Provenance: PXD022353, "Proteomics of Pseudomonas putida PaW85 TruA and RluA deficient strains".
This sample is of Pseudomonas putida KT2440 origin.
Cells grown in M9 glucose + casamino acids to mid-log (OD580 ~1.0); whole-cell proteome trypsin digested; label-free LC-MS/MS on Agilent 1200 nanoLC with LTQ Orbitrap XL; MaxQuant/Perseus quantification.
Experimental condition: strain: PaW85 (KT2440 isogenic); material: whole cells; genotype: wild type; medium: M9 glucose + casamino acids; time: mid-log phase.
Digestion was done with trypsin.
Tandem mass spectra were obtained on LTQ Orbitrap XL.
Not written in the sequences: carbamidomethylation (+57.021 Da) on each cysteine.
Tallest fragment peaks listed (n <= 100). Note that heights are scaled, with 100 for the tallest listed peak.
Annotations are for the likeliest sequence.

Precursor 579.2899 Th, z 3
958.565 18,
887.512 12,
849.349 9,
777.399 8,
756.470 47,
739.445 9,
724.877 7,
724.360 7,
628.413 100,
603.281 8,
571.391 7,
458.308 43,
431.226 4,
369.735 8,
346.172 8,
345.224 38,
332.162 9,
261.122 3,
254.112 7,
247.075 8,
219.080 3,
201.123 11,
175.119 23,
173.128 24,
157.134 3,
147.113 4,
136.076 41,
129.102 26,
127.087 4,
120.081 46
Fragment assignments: [(175.119, "y1 +R"), (345.224, "y3 +GL"), (458.308, "y4 +I"), (571.391, "y5 +L"), (628.413, "y6 +G"), (756.470, "y7 +Q"), (887.512, "y8 +M"), (247.075, "b2 +MD"), (849.349, "b8"), (739.445, "y7-NH3"), (219.080, "a2"), (261.122, "int. PY"), (332.162, "int. PYA"), (603.281, "int. PSSPYA"), (136.076, "Imm-Y")]
Putative peptide: MDPSSPYAMQGLIGLR (confident)
Molecular formula: C75H122N20O23S2 | Intensity explained: 66% | Cleavages seen: 8 of 15 | Protein's organism: Pseudomonas putida